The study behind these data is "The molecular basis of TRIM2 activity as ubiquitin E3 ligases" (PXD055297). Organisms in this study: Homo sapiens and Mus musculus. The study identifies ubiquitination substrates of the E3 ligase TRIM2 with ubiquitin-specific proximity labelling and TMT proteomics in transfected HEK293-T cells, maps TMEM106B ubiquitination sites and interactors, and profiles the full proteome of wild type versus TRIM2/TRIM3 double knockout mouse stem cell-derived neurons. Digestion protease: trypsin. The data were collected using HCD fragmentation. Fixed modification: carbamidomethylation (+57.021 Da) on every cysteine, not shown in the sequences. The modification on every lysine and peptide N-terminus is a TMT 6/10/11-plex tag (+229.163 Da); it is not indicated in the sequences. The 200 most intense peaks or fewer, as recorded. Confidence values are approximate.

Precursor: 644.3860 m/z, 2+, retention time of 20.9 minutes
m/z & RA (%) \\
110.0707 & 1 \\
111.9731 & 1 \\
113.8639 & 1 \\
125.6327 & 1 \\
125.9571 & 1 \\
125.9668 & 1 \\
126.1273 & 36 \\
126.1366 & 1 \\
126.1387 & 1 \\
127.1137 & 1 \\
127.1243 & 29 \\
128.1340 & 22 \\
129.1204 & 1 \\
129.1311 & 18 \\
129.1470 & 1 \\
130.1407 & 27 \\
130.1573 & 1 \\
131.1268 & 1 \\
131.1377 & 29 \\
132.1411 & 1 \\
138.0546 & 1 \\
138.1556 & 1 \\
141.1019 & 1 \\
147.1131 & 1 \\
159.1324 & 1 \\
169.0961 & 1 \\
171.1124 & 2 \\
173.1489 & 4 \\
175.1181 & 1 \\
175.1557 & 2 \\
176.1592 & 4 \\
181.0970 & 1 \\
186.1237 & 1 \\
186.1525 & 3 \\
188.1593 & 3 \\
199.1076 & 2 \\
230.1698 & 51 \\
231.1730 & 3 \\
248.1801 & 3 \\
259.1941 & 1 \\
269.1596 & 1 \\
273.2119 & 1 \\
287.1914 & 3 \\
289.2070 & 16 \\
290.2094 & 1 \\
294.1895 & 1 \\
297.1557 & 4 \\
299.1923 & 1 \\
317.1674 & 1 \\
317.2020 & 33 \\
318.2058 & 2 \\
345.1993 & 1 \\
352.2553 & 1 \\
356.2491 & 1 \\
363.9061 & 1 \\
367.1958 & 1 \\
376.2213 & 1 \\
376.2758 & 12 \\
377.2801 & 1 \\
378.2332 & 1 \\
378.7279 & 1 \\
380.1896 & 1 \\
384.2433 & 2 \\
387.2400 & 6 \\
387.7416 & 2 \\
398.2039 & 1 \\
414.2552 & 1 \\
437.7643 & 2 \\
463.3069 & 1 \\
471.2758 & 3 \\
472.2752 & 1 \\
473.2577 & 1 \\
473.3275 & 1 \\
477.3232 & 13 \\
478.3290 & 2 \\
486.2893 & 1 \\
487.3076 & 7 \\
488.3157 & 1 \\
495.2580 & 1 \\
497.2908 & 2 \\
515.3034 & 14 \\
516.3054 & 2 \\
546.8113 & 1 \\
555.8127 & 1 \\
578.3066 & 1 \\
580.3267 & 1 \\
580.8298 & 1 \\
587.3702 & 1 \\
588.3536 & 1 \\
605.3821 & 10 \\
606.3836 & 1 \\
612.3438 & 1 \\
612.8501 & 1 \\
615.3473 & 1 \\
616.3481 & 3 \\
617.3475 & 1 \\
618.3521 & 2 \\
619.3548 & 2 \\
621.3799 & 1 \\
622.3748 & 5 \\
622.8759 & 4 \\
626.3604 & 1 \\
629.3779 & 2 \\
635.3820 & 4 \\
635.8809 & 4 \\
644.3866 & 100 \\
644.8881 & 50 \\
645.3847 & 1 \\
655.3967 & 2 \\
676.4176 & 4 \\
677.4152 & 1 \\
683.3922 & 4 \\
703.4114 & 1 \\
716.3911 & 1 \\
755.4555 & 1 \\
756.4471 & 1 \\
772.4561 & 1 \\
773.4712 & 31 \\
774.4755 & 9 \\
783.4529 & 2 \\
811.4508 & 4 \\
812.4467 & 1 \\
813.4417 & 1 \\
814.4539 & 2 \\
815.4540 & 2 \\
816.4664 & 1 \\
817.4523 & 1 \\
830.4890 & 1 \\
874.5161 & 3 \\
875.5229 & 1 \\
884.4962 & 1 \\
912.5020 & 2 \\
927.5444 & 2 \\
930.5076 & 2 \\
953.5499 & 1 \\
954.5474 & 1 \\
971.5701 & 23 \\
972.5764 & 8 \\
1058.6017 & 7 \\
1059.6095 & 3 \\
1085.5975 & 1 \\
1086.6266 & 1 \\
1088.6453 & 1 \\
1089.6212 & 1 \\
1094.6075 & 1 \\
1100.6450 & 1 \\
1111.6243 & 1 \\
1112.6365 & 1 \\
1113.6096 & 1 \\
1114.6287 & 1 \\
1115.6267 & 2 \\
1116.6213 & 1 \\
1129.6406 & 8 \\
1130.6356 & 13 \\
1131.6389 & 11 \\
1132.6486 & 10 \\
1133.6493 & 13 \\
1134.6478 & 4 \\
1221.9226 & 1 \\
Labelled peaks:
y(1)	376.2758
y(2)	477.3232
y(3)	605.3821
y(4)	676.4176
y(5)	773.4712
y(5)^2	387.2400
y(6)	874.5161
y(6)^2	437.7643
y(7)	971.5701
y(7)^2	486.2893
b(1)	317.2020
b(2)	414.2552
b(3)	515.3034
b(5)	683.3922
b(6)	811.4508
b(7)	912.5020
y(3)-H2O	587.3702
y(3)-NH3	588.3536
y(5)-H2O	755.4555
y(5)-NH3	756.4471
y(5)-H2O^2	378.2332
y(5)-NH3^2	378.7279
y(7)-NH3	954.5474
b(3)-H2O	497.2908
a(1)	289.2070
a(3)	487.3076
a(5)	655.3967
a(6)	783.4529
p-H2O^2	635.3820
p^2	644.3866
int. PA-CO	141.1019
int. PA	169.0961
int. PT-CO	171.1124
int. PT-H2O	181.0970
int. PT	199.1076
int. PAQ	297.1557
int. PTPA	367.1958
int. TPAQ	398.2039
int. PTPAQ	495.2580
intact tag	230.1698
reporter ion	126.1273
reporter ion	126.1366
reporter ion	127.1243
reporter ion	128.1340
reporter ion	129.1311
reporter ion	130.1407
reporter ion	131.1377
reporter ion 13C	132.1411
intact tag 13C	231.1730
a(1) 13C	290.2094
b(1) 13C	318.2058
y(1) 13C	377.2801
y(5)^2 13C	387.7416
y(2) 13C	478.3290
a(3) 13C	488.3157
b(3) 13C	516.3054
y(3) 13C	606.3836
p-H2O^2 13C	635.8809
p^2 13C	644.8881
p^2 13C2	645.3847
y(4) 13C	677.4152
y(5) 13C	774.4755
b(6) 13C	812.4467
y(6) 13C	875.5229
y(7) 13C	972.5764
Matches:
* SPTPAQTK [0.99]
Mods: only the fixed ones; Theoretical neutral mass: 1286.7600 Da; Precursor mass error: -2.0 ppm; Share of listed intensity explained: 78%; Backbone bonds with an ion: 7 of 7; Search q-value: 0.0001; Protein's organism: Mus musculus; Order not fixed by the main ion series: none